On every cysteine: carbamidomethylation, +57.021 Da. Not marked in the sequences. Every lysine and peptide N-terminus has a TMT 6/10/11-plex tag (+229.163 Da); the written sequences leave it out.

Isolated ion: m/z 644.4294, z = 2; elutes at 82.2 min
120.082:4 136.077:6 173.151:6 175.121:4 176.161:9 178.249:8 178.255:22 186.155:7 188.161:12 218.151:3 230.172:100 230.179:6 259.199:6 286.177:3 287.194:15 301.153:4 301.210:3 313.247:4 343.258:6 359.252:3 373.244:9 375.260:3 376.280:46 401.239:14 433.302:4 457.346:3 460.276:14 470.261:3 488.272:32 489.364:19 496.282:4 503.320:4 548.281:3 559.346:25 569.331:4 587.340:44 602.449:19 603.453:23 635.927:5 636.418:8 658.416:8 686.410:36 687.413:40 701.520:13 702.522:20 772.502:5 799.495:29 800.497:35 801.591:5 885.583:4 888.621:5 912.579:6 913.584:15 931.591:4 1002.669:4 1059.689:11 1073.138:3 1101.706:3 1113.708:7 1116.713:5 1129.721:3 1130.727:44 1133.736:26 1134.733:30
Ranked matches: {"GNSVVLLK": 0.99}
Elemental formula: C53[13C]8H108N12[15N]2O15
Calculated mass: 1286.8328 Da
Cleavages seen: 7 of 7
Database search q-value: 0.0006
Source protein: Putative anti-sigma regulatory factor, serine/threonine protein kinase (Dhaf_4432, B8FVN5)
Location: 139-146
Neutral mass: 1286.844 Da
Order taken from the database: none
Peak annotations: 230.172 cleaved tag, 259.199 a1, 286.177 int SVV, 287.194 b1, 301.153 int NSV, 359.252 y1-NH3, 373.244 a2, 376.280 y1, 401.239 b2, 460.276 a3, 470.261 b3-H2O, 488.272 b3, 489.364 y2, 559.346 a4, 569.331 b4-H2O, 587.340 b4, 602.449 y3, 658.416 a5, 686.410 b5, 701.520 y4, 799.495 b6, 912.579 b7

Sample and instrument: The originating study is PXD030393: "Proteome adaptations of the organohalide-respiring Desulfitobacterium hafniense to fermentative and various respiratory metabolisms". The sample was obtained from Desulfitobacterium hafniense DCB-2. Conditions of this sample: strain: DCB-2; material: cells; extract: OFF-Gel peptide fraction; fraction: 12. The proteins underwent trypsin digestion. Acquisition details: instrument Orbitrap Fusion Lumos, fragmentation HCD.